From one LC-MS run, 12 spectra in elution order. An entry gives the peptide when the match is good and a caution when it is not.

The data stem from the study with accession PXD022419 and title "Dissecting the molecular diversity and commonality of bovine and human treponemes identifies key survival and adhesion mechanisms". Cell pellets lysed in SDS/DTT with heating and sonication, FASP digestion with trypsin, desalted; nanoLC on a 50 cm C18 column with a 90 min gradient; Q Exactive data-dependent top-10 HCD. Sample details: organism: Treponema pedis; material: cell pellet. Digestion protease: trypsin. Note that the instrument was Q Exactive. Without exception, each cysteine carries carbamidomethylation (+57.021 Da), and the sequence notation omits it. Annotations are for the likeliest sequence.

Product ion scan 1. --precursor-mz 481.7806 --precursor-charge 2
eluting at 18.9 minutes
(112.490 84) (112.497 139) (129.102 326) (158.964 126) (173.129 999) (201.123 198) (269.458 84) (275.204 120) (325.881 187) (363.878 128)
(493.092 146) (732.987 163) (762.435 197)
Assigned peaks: [(129.102, "y1-H2O"), (173.129, "a2"), (201.123, "b2"), (275.204, "y2"), (762.435, "y7")]
Candidate: TVTLSADKK (possible)

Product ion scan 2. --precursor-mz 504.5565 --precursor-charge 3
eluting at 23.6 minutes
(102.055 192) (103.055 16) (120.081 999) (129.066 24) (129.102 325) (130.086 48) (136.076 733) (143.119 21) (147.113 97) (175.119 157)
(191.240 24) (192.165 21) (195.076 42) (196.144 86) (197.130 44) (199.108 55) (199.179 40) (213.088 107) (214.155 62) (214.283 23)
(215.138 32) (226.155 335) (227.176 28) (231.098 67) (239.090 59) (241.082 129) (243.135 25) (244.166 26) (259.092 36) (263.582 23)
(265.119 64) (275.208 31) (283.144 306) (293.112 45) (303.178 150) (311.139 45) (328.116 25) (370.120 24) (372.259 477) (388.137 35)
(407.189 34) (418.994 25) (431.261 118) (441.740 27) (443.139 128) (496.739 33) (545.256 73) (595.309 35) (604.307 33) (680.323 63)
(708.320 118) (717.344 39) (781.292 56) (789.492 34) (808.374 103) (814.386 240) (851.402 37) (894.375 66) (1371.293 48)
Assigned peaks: [(102.055, "Imm-E"), (120.081, "Imm-F"), (129.102, "y1-H2O"), (130.086, "y1-NH3"), (136.076, "Imm-Y"), (147.113, "y1"), (213.088, "int PD"), (226.155, "int PK"), (231.098, "int EE-CO"), (241.082, "int EE-H2O"), (259.092, "int EE"), (265.119, "int YE-CO"), (275.208, "y2"), (283.144, "a2"), (293.112, "int YE"), (311.139, "b2"), (328.116, "int PDD"), (372.259, "y3"), (388.137, "int EEE"), (443.139, "int PDDD"), (717.344, "y6"), (814.386, "y7")]
Candidate: FYEEEPDDDPKK (probable)
Precursor mass error: +0.9 ppm; Bonds covered: 6 of 11; Order not fixed by the main ion series: F1-Y2

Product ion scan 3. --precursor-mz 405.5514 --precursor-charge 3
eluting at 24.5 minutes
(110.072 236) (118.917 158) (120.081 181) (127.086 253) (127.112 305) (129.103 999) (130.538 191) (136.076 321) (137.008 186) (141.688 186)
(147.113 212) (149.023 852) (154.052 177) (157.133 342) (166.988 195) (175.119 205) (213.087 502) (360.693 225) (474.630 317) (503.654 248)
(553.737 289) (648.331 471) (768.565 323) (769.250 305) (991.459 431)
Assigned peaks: nothing assigned
Candidate: no peptide assigned

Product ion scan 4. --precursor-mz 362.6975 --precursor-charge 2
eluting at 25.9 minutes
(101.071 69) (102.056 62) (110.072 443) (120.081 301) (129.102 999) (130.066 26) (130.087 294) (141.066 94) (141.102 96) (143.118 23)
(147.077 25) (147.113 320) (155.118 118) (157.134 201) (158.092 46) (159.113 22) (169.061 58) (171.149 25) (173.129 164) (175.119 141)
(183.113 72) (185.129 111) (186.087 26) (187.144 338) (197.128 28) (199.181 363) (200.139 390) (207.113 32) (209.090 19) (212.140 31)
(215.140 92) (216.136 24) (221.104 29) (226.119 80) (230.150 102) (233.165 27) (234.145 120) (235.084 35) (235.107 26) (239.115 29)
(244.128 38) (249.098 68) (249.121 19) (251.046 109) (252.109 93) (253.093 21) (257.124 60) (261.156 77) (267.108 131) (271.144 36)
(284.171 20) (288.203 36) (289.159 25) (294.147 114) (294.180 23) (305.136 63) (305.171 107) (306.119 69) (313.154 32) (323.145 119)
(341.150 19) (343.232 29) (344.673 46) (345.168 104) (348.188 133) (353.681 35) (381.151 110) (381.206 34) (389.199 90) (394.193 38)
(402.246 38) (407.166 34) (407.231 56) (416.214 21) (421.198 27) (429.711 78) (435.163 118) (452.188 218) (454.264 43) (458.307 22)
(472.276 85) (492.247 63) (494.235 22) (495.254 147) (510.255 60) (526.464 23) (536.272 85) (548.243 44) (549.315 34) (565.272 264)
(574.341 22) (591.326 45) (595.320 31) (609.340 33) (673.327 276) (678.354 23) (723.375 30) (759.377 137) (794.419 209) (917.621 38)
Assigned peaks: [(110.072, "Imm-H"), (158.092, "y1-NH3"), (175.119, "y1"), (252.109, "b3"), (288.203, "y2"), (305.136, "b4-H2O"), (323.145, "b4"), (402.246, "y3")]
Candidate: HGGANIR (possible)
Probable second peptide in the scan: LIANHEIM(+15.99)K/3 at m/z 362.20, with y1 147.113, y2 294.147, y3 407.231, y4 536.272, b5 549.315, b6 678.354

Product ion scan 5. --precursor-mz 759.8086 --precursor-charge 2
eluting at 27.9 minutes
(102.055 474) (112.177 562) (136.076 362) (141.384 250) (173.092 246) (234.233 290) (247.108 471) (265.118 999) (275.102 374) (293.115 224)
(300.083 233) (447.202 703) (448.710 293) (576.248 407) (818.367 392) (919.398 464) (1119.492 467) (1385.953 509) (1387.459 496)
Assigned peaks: nothing assigned
Candidate: unassigned

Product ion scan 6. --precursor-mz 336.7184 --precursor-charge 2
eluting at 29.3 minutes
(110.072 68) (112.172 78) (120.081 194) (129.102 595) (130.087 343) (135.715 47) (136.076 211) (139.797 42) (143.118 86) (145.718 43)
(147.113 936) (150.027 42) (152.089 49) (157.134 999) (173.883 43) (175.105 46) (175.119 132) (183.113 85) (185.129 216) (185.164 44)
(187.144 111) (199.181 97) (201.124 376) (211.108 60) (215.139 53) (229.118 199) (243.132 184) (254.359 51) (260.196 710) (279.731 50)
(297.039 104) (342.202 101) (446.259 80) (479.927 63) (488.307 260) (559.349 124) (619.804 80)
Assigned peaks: nothing assigned
Candidate: unknown

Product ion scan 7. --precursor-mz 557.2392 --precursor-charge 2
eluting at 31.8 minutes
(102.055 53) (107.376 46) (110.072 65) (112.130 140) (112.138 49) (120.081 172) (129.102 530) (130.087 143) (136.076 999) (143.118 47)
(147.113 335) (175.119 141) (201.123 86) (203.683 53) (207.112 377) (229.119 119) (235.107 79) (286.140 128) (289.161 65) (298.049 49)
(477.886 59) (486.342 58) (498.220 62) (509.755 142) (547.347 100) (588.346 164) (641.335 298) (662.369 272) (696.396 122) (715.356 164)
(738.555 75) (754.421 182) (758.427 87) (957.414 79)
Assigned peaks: nothing assigned
Candidate: unidentified

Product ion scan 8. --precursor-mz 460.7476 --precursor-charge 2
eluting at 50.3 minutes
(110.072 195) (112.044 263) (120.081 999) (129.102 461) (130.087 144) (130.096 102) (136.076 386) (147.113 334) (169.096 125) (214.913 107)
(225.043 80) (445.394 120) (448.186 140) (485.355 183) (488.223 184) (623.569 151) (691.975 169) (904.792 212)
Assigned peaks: nothing assigned
Candidate: none found

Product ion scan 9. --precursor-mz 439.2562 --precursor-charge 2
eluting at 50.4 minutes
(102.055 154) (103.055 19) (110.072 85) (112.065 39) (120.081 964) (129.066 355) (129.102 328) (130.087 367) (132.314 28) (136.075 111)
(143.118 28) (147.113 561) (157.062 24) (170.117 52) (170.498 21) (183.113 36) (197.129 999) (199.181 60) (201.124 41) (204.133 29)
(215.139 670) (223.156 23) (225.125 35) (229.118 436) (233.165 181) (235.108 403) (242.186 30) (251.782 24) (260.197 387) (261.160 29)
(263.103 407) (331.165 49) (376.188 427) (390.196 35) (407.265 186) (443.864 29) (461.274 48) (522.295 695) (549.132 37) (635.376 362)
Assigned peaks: nothing assigned
Candidate: unassigned

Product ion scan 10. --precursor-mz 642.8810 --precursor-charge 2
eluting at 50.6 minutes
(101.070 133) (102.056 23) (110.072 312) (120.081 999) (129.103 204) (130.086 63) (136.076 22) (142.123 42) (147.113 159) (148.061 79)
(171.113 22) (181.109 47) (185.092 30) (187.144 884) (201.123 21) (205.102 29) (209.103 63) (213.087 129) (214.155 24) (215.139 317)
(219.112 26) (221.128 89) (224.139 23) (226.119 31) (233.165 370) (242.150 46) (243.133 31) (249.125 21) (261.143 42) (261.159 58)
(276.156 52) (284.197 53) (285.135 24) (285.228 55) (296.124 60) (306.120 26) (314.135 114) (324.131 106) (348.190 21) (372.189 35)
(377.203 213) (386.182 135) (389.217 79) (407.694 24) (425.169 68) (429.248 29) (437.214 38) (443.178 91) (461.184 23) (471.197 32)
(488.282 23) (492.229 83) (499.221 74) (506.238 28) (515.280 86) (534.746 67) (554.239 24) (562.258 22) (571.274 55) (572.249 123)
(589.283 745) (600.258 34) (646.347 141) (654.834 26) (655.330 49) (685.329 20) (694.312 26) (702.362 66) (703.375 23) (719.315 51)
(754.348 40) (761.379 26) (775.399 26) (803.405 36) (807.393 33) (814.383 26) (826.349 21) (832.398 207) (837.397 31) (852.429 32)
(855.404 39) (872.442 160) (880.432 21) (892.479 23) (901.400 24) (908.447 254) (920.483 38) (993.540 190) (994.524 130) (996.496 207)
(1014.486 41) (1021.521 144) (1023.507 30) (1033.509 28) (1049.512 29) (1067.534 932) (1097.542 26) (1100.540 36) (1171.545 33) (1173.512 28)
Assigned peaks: [(102.056, "Imm-E"), (129.103, "y1-H2O"), (130.086, "y1-NH3"), (147.113, "y1"), (171.113, "b2"), (284.197, "b3"), (348.190, "y3"), (646.347, "y6"), (775.399, "y7")]
Candidate: LGILLEANINSK (possible)

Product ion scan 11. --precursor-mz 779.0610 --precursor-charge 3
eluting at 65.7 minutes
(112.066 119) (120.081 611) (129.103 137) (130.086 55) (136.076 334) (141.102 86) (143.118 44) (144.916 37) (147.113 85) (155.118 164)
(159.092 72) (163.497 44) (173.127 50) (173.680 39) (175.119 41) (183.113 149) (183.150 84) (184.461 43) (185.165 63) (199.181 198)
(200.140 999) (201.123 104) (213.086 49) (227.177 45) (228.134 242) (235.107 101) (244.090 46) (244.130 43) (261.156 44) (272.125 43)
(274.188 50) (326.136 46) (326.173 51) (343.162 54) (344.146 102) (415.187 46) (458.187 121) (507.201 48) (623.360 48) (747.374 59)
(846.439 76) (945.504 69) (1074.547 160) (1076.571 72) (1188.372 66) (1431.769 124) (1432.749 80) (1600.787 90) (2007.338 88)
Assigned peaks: nothing assigned
Candidate: no confident match

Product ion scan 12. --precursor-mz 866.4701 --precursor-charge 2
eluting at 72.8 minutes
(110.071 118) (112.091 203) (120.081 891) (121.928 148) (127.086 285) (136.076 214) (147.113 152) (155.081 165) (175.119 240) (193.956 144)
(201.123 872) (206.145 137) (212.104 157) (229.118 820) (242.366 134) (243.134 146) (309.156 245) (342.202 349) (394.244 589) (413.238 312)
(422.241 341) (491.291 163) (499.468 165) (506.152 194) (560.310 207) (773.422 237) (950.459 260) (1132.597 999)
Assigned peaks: nothing assigned
Candidate: unassigned